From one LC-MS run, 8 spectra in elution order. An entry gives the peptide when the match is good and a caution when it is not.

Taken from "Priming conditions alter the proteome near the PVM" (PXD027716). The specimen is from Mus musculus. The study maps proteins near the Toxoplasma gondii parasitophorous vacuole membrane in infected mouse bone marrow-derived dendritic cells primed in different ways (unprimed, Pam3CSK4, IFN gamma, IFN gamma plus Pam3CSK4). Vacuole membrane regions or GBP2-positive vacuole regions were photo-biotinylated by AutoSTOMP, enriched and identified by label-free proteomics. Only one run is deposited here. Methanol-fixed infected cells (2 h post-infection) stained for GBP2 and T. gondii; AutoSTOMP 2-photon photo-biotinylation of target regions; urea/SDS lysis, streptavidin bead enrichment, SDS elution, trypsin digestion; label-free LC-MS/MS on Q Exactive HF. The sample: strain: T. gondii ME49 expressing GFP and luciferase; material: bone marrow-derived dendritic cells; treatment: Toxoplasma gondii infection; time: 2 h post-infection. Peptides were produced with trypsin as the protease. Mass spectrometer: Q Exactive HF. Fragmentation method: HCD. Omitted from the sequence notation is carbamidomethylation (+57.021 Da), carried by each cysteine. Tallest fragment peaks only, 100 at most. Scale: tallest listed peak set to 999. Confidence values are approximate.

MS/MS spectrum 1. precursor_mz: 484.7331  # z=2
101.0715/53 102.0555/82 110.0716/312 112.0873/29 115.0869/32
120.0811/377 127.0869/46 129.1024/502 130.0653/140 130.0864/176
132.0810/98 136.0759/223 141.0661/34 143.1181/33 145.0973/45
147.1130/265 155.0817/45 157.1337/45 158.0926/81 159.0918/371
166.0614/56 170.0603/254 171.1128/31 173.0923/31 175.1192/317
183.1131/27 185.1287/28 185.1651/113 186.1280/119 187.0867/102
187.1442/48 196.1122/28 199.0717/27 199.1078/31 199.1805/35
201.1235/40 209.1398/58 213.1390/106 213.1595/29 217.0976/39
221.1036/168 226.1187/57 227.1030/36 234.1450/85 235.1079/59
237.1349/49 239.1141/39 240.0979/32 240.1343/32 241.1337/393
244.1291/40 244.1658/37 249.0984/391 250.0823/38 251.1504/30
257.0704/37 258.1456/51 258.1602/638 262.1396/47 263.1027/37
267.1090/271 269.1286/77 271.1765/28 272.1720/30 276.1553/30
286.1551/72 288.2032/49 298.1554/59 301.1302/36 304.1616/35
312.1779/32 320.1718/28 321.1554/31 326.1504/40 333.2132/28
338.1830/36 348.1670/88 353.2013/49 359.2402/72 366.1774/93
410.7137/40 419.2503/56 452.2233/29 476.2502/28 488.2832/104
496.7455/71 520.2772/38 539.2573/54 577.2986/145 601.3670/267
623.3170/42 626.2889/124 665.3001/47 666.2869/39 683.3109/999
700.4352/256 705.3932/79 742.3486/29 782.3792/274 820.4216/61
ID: WVGSSNYR (99%)
Explained intensity: 32%
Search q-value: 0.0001
Order not shown by the fragments: none
Labelled peaks:
ion	m/z
y1	175.1192
y2	338.1830
y3	452.2233
y4	539.2573
y5	626.2889
y6	683.3109
y7	782.3792
b2	286.1551
y1-NH3	158.0926
y2-H2O	320.1718
y2-NH3	321.1554
y6-H2O	665.3001
y6-NH3	666.2869
a2	258.1602
int VGS-H2O	226.1187
int VGS	244.1291
imm. R-NH3	112.0873
imm. Y	136.0759
imm. W	159.0918
Probable co-eluting peptide: EHVIEALR, charge 2, m/z 483.77; its peaks: b2 267.1090, y2 288.2032, y3 359.2402, b3 366.1774, y4 488.2832, y5 601.3670, y6 700.4352

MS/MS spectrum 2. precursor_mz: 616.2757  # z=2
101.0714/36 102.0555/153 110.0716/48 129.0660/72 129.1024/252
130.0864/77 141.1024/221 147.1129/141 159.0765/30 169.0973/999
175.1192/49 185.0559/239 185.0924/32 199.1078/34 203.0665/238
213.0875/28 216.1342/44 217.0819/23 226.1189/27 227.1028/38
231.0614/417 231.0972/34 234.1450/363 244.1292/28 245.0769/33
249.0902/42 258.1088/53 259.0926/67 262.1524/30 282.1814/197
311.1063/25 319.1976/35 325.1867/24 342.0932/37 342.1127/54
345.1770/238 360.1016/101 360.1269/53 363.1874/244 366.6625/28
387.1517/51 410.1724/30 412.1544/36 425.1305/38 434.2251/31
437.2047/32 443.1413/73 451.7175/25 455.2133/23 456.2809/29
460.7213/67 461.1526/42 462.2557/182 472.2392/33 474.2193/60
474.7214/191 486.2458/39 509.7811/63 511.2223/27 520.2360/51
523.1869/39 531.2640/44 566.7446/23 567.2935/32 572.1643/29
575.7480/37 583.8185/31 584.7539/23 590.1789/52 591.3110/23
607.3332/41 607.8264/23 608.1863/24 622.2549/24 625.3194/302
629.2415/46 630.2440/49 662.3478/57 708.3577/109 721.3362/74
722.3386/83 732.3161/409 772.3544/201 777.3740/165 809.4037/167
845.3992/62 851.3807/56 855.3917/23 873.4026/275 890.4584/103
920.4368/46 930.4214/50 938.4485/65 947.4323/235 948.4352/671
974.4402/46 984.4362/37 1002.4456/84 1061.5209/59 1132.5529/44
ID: GAEELPDEESR (90%)
Explained intensity: 10%
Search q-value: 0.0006
Order not shown by the fragments: G1-A2, P6-D7
Labelled peaks:
ion	m/z
y1	175.1192
y2	262.1524
y4	520.2360
y6	732.3161
y6++	366.6625
y7	845.3992
y8	974.4402
b2	129.0660
b3	258.1088
b4	387.1517
a2	101.0714
imm. E	102.0555
Probable co-eluting peptide: VDKLDASESLR, charge 2, m/z 616.83; its peaks: b4 456.2809, y5 591.3110, y6 662.3478, y7 777.3740, y8 890.4584

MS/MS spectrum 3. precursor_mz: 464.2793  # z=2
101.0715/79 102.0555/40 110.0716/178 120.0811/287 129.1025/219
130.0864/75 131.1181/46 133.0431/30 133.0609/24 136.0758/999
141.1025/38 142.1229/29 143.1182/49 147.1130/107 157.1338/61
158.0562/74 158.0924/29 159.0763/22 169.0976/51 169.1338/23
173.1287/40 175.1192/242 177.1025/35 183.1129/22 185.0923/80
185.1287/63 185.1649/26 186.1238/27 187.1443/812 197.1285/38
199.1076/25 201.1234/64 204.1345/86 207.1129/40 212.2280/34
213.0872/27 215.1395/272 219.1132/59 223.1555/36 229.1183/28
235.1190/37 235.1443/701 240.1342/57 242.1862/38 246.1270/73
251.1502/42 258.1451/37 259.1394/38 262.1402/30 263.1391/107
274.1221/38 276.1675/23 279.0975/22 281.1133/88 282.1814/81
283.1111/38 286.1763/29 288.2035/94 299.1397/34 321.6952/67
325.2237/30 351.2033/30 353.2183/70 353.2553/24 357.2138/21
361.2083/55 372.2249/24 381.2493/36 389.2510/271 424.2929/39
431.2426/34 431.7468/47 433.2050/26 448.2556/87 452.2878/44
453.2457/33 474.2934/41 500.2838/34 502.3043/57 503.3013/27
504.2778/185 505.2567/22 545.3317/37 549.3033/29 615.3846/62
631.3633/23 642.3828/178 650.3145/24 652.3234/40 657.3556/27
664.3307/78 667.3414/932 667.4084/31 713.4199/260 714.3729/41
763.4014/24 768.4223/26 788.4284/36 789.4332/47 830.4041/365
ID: TILQDPIK (40%); something else (60%)
Labelled peaks:
ion	m/z
y1	147.1130
y6	713.4199
y6++	357.2138
b2	215.1395
y1-H2O	129.1025
y1-NH3	130.0864
y2-H2O	242.1862
b2-H2O	197.1285
a2	187.1443
imm. Q	101.0715

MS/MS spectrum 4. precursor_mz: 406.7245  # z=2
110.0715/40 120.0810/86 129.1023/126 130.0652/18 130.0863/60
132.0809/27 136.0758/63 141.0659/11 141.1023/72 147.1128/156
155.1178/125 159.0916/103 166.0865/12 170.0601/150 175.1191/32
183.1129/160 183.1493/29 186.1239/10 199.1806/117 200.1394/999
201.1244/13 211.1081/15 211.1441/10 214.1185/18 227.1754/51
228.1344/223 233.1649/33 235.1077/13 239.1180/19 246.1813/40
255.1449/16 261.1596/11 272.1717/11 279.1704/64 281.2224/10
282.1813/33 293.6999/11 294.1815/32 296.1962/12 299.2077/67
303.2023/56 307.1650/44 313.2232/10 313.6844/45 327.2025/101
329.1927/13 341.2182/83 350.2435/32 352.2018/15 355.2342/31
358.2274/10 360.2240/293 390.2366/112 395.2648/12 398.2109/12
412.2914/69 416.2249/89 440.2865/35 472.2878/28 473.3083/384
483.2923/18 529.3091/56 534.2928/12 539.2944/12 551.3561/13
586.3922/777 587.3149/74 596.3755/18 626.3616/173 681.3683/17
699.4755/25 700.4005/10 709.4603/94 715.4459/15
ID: WPISGPR (90%)
Explained intensity: 9%
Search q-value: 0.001
Order not shown by the fragments: none
Labelled peaks:
ion	m/z
y1	175.1191
y2	272.1717
y3	329.1927
y4	416.2249
y5	529.3091
y6	626.3616
y6++	313.6844
y2-NH3	255.1449
p-NH3++	398.2109
imm. W	159.0916
Probable co-eluting peptide: NIILGGVK, charge 2, m/z 407.26; its peaks: y1 147.1128, b2 228.1344, y2 246.1813, y3 303.2023, b3 341.2182, y4 360.2240, y5 473.3083, y6 586.3922, y7 699.4755

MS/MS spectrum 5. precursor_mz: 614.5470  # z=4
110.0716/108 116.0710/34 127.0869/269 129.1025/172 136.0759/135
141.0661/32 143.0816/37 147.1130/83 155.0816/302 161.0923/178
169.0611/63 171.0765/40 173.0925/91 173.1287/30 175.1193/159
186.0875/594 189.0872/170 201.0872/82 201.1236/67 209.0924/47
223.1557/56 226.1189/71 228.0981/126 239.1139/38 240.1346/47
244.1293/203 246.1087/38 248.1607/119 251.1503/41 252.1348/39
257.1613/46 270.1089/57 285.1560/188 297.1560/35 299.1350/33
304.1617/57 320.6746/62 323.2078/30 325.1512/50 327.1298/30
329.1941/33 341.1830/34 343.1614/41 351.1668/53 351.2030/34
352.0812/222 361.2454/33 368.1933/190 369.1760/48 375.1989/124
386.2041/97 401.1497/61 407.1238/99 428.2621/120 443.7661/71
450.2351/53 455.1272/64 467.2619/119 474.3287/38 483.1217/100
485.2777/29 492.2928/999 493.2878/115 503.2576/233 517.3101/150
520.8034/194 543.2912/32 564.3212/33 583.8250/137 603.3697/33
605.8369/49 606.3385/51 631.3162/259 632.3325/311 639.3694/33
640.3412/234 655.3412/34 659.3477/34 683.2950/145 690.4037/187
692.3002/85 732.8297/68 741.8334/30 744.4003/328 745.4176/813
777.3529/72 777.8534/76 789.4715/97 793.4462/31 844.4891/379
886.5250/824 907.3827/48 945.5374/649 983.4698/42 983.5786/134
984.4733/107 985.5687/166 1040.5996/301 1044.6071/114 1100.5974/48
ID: THIQDNHDGTYTVAYVPDVPGR (90%)
Explained intensity: 10%
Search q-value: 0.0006
Order not shown by the fragments: T1-H2, I3-T12, Y15-V16, P20-G21
Labelled peaks:
ion	m/z
y1	175.1193
y3	329.1941
y4	428.2621
y5	543.2912
y6	640.3412
y6++	320.6746
b2	239.1139
b12++	692.3002
b13++	741.8334
b14++	777.3529
b12-H2O++	683.2950
b13-H2O++	732.8297
imm. H	110.0716
imm. Y	136.0759
b14++ 13C	777.8534
Probable co-eluting peptide: ANVTVLDTQIR, charge 2, m/z 615.35; its peaks: b2 186.0875, b3 285.1560, b4 386.2041, y4 517.3101, y5 632.3325, y6 745.4176, y7 844.4891, y8 945.5374, y9 1044.6071

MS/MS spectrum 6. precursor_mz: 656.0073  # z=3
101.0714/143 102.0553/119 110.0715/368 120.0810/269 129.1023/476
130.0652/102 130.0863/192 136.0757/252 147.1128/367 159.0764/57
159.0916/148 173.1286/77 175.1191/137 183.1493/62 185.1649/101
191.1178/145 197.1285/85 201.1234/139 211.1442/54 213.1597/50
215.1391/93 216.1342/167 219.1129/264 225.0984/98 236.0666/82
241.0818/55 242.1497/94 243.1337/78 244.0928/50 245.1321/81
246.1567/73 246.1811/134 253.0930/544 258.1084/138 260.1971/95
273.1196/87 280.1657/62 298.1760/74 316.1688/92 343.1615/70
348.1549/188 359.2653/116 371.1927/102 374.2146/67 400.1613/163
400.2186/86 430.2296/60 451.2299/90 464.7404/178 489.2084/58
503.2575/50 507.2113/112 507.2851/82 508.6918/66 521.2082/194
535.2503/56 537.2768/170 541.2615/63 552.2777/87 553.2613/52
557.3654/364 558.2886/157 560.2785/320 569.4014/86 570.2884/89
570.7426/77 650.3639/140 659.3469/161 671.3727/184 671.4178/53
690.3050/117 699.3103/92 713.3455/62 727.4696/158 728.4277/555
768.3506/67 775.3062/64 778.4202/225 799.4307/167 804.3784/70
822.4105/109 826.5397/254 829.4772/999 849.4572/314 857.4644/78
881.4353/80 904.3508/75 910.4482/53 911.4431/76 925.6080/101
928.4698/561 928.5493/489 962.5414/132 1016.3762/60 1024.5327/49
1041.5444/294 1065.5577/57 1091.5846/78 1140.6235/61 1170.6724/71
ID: DHFLM(+15.99)DEHVVGTPLLVK (99%)
Explained intensity: 28%
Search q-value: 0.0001
Order not shown by the fragments: D1-H2, L4-D6, G11-T12, P13-L14
Labelled peaks:
ion	m/z
y1	147.1128
y2	246.1811
y3	359.2653
y5	569.4014
y7	727.4696
y8	826.5397
y9	925.6080
y15++	857.4644
b2	253.0930
b3	400.1613
b6	775.3062
b7	904.3508
b8++	521.2082
b9++	570.7426
b12++	699.3103
b14++	804.3784
b16++	910.4482
y1-H2O	129.1023
y1-NH3	130.0863
b12-H2O++	690.3050
a2	225.0984
imm. E	102.0553
imm. H	110.0715
imm. F	120.0810

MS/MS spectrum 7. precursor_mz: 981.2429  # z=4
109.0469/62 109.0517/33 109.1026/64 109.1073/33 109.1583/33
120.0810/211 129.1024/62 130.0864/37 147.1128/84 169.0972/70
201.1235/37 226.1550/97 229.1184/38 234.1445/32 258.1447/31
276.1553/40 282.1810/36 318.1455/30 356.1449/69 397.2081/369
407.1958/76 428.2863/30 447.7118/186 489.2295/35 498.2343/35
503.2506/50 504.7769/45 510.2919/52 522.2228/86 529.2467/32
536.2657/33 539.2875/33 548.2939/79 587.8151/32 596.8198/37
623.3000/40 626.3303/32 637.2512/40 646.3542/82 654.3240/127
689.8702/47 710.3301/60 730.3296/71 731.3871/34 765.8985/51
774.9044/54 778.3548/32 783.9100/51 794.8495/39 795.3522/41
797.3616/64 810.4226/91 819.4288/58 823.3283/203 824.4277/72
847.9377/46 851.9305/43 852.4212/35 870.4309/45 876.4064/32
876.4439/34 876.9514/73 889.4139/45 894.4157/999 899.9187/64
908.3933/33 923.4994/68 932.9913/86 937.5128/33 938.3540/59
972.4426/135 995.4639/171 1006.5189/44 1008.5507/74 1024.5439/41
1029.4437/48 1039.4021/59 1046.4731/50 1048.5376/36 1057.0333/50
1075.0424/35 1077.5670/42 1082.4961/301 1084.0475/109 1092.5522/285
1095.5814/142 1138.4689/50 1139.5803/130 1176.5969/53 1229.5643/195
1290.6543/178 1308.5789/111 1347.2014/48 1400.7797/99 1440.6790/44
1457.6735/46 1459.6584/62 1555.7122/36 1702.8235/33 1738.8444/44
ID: KPHTSLTTAASPVSTSAGGIM(+15.99)TAPAIDIFSTPSSSNSTSK (99%)
Explained intensity: 65%
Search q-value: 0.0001
Order not shown by the fragments: K1-P2, H3-A9, T15-S16, P24-A25, N36-T38
Labelled peaks:
ion	m/z
y1	147.1128
y2	234.1445
y5	536.2657
y6	623.3000
y7	710.3301
y8	797.3616
y9	894.4157
y9++	447.7118
y10	995.4639
y10++	498.2343
y11	1082.4961
y12	1229.5643
y14	1457.6735
y17	1738.8444
b2	226.1550
b9	937.5128
b10	1008.5507
b10++	504.7769
b11	1095.5814
b11++	548.2939
b12++	596.8198
b13++	646.3542
b14++	689.8702
b16++	783.9100
b17++	819.4288
b18++	847.9377
b19++	876.4439
b20++	932.9913
b21++	1006.5189
b22++	1057.0333
b23++	1092.5522
b25++	1176.5969
b27++	1290.6543
b28++	1347.2014
y1-H2O	129.1024
y1-NH3	130.0864
y9-H2O	876.4064
y10-H2O++	489.2295
b11-H2O	1077.5670
b11-H2O++	539.2875
b12-H2O++	587.8151
b15-H2O++	731.3871
b16-H2O++	774.9044
b17-H2O++	810.4226
b23-NH3++	1084.0475
int AP	169.0972
int SL	201.1235
int ID	229.1184
int PAI	282.1810
int GIM(+15.99)	318.1455
int PAID	397.2081
int PAIDI	510.2919
imm. F	120.0810

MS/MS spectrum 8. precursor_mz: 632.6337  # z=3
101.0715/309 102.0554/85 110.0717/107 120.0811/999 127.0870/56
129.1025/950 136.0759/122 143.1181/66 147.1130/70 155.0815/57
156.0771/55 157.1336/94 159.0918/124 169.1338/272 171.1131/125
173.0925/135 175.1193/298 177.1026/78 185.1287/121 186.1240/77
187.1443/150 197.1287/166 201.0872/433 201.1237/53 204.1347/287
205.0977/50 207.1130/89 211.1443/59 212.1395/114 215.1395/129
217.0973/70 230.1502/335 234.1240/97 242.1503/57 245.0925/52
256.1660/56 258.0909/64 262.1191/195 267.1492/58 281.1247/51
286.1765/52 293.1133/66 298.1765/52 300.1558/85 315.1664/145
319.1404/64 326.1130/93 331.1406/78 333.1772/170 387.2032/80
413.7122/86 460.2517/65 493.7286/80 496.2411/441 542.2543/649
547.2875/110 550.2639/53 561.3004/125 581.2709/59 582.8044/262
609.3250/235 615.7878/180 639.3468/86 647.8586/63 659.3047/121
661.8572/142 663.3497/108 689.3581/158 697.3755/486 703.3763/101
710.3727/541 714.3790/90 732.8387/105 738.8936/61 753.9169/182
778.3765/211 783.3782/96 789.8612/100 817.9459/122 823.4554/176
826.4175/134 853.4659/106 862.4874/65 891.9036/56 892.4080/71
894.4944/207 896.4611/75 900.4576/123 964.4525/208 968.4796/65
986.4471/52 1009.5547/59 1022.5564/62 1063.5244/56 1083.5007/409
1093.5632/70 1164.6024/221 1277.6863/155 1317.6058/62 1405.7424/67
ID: LGFNFSFPCHQTGLDR (99%)
Explained intensity: 29%
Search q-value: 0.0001
Order not shown by the fragments: G13-D15
Labelled peaks:
ion	m/z
y1	175.1193
y4	460.2517
y5	561.3004
y6	689.3581
y7	826.4175
y7++	413.7122
y8	986.4471
y8++	493.7286
y9	1083.5007
y9++	542.2543
y10++	615.7878
y11	1317.6058
y11++	659.3047
y12++	732.8387
y13++	789.8612
y15++	891.9036
b2	171.1131
a2	143.1181
int GFN	319.1404
imm. Q	101.0715
imm. H	110.0717
imm. F	120.0811
y15++ 13C	892.4080
Probable co-eluting peptide: TKPVTGNLRPEEALQALTIYEGK, charge 4, m/z 632.85; its peaks: y1 147.1130, y2 204.1347, b2 230.1502, y3 333.1772, y4 496.2411, y5 609.3250, y6 710.3727, y7 823.4554, y8 894.4944, y9 1022.5564